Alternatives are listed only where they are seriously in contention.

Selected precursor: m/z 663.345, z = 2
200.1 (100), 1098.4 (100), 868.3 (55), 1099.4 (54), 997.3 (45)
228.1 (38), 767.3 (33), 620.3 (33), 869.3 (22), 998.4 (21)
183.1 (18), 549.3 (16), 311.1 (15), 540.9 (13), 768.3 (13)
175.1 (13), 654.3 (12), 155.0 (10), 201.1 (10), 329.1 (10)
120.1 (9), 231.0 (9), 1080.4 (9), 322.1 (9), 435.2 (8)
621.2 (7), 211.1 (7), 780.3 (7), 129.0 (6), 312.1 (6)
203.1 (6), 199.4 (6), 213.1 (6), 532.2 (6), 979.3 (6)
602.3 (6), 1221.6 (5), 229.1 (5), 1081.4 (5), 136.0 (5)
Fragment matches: 120.1 immonium F, 175.1 y1, 200.1 a2, 211.1 b2-NH3, 228.1 b2, 311.1 b3-H2O or y5++, 322.1 y2, 329.1 b3, 435.2 y3, 532.2 y4-NH3, 540.9 y9-H2O++, 549.3 y4, 602.3 y5-H2O, 620.3 y5, 621.2 y5 isotope, 654.3 precursor-H2O++, 767.3 y6, 768.3 y6 isotope, 868.3 y7, 869.3 y7 isotope, 979.3 y8-H2O, 997.3 y8, 998.4 y8 isotope, 1080.4 y9-H2O, 1098.4 y9, 1099.4 y9 isotope
Best hit: NLTETFANLFR
Confidence in the match: confident, 99%
Monoisotopic mass: 1324.6776 Da
Cleavages seen: 9 of 10
From protein: Insulator su(Hw) mRNA adaptor, isoform B (Isha, A8DYK5)
Measured neutral mass: 1324.675 Da
Residues the ladder does not order: N1-L2

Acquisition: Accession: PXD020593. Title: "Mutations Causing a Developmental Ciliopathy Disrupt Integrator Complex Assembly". Species listed for the study: Drosophila melanogaster and Homo sapiens. The study identifies INTS13 germline variants in families with an oral-facial-digital ciliopathy and tests how they affect Integrator complex assembly. These runs are affinity pull-downs from nuclear extracts of S2 cells expressing tagged wild-type INTS13, the two patient-derived INTS13 variants, or INTS15, compared with control pull-downs, to identify co-purifying Integrator subunits. Nuclear extracts, anti-FLAG agarose immunoprecipitation, S-Trap digestion with trypsin; nanoLC-MS/MS on C18 PepMap column, Orbitrap Fusion, positive mode top-speed DDA with ion-trap CID MS/MS, label free. Recorded for this sample: strain: S2. The peptides result from digestion with trypsin. The mass spectrometer was Orbitrap Fusion. MS2 resolution: low (0.5 m/z tolerance).